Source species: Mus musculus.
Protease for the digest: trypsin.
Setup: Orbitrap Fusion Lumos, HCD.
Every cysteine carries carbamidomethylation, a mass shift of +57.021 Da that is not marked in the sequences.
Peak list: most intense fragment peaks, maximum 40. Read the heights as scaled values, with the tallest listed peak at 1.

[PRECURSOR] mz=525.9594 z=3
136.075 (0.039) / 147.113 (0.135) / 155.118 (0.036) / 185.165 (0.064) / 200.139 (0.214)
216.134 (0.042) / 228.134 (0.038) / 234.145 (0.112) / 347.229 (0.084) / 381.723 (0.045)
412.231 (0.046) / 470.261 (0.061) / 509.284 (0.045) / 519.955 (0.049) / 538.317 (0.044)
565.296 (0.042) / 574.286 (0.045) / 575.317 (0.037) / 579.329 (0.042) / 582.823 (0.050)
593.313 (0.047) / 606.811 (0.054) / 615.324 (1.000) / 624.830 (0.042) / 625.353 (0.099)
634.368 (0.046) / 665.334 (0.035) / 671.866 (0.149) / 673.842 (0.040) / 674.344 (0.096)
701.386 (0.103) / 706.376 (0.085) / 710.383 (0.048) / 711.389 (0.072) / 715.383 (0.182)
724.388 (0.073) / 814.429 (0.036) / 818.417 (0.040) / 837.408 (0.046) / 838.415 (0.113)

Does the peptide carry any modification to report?
Negative.

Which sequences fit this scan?
GPTRPPRPGTPDLSK
Match confidence: 0.99

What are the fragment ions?
  147.113 y1
  216.134 y2-H2O
  228.134 a3
  234.145 y2
  347.229 y3
  381.723 b7++
  412.231 b4
  509.284 b5
  519.955 p-H2O+++
  582.823 y11++
  606.811 b12-NH3++
  615.324 b12++
  671.866 b13++
  706.376 b14-H2O++
  715.383 b14++
  814.429 y8

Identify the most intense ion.
mz=615.324; ion=b12++; description=the first 12 residues (GPTRPPRPGTPD), charge 2+